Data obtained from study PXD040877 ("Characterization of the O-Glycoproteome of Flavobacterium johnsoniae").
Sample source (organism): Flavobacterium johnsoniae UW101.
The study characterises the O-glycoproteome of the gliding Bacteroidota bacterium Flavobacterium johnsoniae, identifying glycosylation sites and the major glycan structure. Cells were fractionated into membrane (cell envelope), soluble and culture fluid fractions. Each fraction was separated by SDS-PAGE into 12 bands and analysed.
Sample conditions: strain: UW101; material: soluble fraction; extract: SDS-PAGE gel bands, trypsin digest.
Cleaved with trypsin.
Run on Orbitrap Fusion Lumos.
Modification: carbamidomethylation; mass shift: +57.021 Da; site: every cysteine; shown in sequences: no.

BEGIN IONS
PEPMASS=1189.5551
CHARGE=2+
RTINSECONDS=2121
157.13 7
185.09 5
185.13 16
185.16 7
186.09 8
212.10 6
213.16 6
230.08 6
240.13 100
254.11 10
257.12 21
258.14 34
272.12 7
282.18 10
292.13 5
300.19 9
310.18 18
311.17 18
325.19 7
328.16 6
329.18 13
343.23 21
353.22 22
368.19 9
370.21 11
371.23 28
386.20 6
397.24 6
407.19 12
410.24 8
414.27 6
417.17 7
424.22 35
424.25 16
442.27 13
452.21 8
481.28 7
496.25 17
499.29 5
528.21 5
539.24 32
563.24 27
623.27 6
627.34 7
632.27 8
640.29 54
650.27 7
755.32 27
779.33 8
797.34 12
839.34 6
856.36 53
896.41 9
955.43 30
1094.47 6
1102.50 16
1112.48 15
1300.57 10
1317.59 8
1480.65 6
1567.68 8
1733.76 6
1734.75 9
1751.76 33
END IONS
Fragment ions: [(310.18, "y2 +YK"), (424.22, "y3 +N"), (539.24, "y4 +N(+0.98)"), (640.29, "y5 +T"), (755.32, "y6 +D"), (856.36, "y7 +T"), (955.43, "y8 +V"), (1102.50, "y9 +F"), (1317.59, "y11 +QS"), (1480.65, "y12 +Y"), (1567.68, "y13 +S"), (1751.76, "y15 +PS"), (258.14, "b3 +ASV"), (371.23, "b4 +I"), (442.27, "b5 +A"), (499.29, "b6 +G"), (627.34, "b7 +Q"), (407.19, "y3-NH3"), (623.27, "y5-NH3"), (839.34, "y7-NH3"), (1300.57, "y11-NH3"), (1733.76, "y15-H2O"), (1734.75, "y15-NH3"), (240.13, "b3-H2O"), (353.22, "b4-H2O"), (424.25, "b5-H2O"), (481.28, "b6-H2O"), (343.23, "a4"), (414.27, "a5"), (157.13, "internal IA-CO"), (185.09, "internal PS"), (185.13, "internal IA"), (185.16, "internal VI-CO"), (186.09, "internal GQ"), (213.16, "internal VI"), (230.08, "internal N(+0.98)N"), (254.11, "internal PSS-H2O"), (257.12, "internal AGQ"), (272.12, "internal PSS"), (282.18, "internal SVI-H2O"), (292.13, "internal YQ"), (300.19, "internal SVI"), (370.21, "internal IAGQ"), (563.24, "internal PSSYQ"), (650.27, "internal PSSYQS")]
Candidate peptides:
1) ASVIAGQPSSYQSFVTDTN(+0.98)NYK: 95%
Modifications: deamidation on N19 | Chemical formula: C104H156N26O38 | Mass error: -4.9 ppm | Bond coverage: 16 of 21 | Organism: Flavobacterium johnsoniae